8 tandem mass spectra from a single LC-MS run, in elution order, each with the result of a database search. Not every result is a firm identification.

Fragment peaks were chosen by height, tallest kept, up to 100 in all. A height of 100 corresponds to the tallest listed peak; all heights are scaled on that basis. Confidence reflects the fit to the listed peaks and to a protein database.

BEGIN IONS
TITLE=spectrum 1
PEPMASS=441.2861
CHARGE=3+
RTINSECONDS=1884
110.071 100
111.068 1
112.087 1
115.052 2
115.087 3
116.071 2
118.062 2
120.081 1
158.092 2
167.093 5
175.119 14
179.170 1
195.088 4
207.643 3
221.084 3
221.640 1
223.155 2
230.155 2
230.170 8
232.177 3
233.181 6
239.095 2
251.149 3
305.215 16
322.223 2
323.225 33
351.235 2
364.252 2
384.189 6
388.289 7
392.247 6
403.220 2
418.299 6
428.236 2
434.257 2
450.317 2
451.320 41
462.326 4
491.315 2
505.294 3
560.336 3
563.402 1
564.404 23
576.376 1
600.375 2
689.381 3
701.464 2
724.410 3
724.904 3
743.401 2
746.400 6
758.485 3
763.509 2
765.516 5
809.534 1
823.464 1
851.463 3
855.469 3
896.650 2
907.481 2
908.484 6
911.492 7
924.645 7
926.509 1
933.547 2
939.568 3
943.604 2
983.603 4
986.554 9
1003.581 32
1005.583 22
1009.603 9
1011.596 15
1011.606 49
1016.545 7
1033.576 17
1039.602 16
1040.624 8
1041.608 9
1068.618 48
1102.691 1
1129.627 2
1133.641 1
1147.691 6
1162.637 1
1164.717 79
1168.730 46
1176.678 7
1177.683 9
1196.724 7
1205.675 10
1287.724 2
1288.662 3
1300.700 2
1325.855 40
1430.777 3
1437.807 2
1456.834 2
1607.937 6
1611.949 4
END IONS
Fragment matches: nothing assigned
Rank 1: no reliable match

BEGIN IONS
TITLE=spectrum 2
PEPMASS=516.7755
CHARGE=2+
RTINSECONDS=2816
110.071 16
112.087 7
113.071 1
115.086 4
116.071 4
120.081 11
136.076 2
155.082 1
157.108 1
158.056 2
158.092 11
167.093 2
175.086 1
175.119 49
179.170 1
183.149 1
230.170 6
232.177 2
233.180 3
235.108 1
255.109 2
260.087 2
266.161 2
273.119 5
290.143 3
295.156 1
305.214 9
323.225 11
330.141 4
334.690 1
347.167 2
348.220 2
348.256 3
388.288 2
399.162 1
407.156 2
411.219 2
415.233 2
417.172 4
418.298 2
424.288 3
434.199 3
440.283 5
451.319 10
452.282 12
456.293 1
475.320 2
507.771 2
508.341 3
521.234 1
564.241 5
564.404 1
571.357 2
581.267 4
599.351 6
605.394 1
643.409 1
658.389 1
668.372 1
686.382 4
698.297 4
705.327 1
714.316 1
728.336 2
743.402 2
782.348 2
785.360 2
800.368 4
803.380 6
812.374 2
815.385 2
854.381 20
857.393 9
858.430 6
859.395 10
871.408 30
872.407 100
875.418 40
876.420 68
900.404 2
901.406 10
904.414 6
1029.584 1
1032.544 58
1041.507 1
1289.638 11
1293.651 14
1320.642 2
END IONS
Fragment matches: 1032.544: parent, 175.119: y1, 158.092: y1-17, 112.087: Imm-R-17, 858.430: b8, 273.119: y2-17, 116.071: a1, 330.141: y3-17, 686.382: b6, 290.143: y2, 743.402: b7, 507.771: parent-18^2, 347.167: y3, 157.108: y1-18, 334.690: b6-18^2, 668.372: b6-18, 658.389: a6
Rank 1: [+42.0106]-TSRSVLGDR - unlikely

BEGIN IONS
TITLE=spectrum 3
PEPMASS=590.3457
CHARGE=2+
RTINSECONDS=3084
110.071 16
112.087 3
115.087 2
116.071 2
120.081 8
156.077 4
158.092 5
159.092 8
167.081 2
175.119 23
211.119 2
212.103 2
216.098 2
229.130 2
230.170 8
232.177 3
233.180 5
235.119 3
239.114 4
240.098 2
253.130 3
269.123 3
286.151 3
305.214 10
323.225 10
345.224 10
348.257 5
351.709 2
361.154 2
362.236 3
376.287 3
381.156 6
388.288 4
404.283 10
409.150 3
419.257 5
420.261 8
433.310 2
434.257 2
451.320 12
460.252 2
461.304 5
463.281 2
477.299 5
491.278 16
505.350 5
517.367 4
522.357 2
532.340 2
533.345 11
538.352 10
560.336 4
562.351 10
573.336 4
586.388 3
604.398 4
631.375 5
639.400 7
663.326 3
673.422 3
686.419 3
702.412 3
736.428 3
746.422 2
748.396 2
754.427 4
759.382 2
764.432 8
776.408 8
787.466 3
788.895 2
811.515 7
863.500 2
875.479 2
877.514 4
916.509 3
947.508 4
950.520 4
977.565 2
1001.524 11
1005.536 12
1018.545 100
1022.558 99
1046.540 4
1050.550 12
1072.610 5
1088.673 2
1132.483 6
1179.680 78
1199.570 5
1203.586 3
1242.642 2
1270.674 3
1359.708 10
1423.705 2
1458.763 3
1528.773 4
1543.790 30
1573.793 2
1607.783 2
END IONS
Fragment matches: 1179.680: parent, 175.119: y1, 305.214: cleaved tag, 404.283: b1, 776.408: y6, 764.432: b4, 158.092: y1-17, 517.367: b2, 877.514: b5, 604.398: b3, 112.087: Imm-R-17, 286.151: y2-17, 663.326: y5, 376.287: a1, 586.388: b3-18, 759.382: y6-17, 746.422: b4-18
Rank 1: [+304.2071]-VLSC[+57.0215]LQR - probable
Likely co-fragmented peptide: [+304.2071]-EM[+15.9949]DRETLIDVAR (3+), giving 345.224: y3, 460.252: y4, 573.336: y5, 686.419: y6, 787.466: y7, 916.509: y8, 1072.610: y9, 1423.705: b9

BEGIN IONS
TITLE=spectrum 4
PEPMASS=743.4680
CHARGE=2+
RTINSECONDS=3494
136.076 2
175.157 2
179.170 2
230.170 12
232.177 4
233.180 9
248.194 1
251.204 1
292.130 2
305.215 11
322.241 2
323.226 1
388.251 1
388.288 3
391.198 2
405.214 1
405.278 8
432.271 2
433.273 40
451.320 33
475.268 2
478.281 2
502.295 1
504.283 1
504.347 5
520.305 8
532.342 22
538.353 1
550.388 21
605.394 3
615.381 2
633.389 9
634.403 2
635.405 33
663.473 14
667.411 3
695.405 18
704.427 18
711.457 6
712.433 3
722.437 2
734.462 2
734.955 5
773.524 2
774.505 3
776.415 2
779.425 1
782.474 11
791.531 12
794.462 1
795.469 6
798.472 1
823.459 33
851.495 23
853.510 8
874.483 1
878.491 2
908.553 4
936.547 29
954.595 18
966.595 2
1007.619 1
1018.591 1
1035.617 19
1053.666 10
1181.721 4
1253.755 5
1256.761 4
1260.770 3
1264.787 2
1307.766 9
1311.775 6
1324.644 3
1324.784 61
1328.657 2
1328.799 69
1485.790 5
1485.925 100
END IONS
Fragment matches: 1485.925: parent, 433.273: b1, 451.320: y1, 823.459: b4, 936.547: b5, 532.342: b2, 550.388: y2, 1035.617: b6, 954.595: y5, 695.405: b3, 663.473: y3, 791.531: y4, 305.215: cleaved tag, 1053.666: y6, 405.278: a1, 795.469: a4, 734.955: parent-17^2, 504.347: a2, 908.553: a5, 667.411: a3, 774.505: y4-17, 391.198: internal-VYQ, 734.462: parent-18^2, 773.524: y4-18, 136.076: Imm-Y, 1018.591: b6-17, 504.283: internal-VYQI, 1007.619: a6, 405.214: internal-YQI
Rank 1: [+304.2071]-QVYQIVK[+304.2071] - probable

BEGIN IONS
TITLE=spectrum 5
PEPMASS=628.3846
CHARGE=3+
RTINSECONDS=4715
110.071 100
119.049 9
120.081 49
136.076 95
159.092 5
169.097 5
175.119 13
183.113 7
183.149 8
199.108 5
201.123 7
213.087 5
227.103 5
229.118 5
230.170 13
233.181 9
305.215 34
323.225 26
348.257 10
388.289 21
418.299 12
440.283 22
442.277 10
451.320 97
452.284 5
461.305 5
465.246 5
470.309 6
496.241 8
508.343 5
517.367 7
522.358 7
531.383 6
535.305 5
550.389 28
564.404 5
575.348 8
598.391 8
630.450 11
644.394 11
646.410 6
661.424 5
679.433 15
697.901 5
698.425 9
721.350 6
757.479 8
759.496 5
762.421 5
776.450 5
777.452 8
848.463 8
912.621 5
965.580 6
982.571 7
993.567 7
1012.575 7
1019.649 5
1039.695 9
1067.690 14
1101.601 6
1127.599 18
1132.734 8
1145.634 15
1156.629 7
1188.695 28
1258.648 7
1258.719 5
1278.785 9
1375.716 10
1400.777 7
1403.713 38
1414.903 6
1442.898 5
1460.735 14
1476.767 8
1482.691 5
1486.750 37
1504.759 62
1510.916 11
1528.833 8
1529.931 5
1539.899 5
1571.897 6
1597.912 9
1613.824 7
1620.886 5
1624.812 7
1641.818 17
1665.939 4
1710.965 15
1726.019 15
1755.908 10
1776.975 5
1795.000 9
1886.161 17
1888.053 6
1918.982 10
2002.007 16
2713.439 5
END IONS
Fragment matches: nothing assigned
Rank 1: not identified

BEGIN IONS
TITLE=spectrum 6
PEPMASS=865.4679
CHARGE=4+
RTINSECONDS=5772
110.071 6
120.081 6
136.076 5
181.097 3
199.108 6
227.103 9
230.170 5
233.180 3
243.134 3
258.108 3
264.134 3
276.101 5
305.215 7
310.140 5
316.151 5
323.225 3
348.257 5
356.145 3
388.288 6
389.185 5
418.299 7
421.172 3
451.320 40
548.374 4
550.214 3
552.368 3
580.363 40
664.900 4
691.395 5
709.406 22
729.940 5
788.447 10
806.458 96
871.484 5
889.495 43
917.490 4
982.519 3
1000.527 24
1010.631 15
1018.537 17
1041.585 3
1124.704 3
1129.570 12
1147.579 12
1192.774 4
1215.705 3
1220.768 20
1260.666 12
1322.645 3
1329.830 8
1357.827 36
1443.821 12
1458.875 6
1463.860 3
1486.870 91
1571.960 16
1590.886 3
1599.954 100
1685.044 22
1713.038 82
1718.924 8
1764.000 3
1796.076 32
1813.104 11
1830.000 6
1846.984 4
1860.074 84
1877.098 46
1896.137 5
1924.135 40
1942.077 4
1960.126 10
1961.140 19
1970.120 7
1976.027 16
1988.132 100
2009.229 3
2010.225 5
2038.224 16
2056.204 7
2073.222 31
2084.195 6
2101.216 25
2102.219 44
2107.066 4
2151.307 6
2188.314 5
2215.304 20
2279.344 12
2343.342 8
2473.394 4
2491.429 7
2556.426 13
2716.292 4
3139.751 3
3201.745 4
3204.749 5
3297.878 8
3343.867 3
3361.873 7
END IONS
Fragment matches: nothing assigned
Rank 1: not identified

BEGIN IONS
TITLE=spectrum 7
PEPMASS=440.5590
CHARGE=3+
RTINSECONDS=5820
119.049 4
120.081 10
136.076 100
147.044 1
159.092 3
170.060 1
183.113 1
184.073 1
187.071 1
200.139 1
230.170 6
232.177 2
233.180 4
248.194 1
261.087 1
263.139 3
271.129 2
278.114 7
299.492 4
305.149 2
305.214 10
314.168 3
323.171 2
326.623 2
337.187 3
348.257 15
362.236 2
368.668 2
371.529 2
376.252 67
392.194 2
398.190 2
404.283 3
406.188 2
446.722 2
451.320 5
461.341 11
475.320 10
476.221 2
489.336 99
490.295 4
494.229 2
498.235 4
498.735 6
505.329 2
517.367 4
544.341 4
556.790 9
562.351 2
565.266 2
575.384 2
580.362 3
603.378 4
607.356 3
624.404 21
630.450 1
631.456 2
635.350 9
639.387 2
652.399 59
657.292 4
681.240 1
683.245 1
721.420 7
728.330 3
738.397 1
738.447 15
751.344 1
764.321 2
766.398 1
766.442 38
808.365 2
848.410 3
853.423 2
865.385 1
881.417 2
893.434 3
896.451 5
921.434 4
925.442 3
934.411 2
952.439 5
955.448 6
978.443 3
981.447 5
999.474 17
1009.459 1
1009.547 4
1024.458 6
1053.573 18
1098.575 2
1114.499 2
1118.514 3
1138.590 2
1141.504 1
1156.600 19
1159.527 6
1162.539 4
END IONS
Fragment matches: nothing assigned
Rank 1: unknown

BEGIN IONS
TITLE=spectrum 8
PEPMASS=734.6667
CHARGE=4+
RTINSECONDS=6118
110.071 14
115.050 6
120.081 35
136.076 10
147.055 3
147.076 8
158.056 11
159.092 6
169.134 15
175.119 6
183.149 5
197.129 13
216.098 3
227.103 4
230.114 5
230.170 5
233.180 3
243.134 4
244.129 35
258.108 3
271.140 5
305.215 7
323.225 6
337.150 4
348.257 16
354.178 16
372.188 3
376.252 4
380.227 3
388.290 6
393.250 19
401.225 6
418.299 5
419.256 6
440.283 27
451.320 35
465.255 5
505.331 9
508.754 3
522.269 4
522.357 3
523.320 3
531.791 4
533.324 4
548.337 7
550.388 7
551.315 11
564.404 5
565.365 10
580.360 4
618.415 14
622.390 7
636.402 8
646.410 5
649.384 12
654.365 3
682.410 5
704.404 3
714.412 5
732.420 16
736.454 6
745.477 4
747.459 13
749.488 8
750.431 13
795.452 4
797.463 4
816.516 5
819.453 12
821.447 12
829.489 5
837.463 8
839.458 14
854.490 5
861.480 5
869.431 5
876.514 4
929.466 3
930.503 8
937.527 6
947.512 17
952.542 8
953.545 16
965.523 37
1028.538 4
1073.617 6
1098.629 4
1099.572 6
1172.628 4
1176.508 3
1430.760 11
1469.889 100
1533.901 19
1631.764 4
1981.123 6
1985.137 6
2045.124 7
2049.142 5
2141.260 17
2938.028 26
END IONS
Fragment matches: nothing assigned
Rank 1: unknown

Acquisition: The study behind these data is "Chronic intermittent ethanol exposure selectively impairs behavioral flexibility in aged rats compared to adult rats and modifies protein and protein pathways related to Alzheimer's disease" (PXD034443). The sample derives from Rattus norvegicus. Experimental condition: material: hippocampus; time: aged (70 weeks old at start); tmt mix: ethanol gavage and water gavage rats; fraction: 13. Digestion was done with trypsin. Data acquired on Q Exactive HF.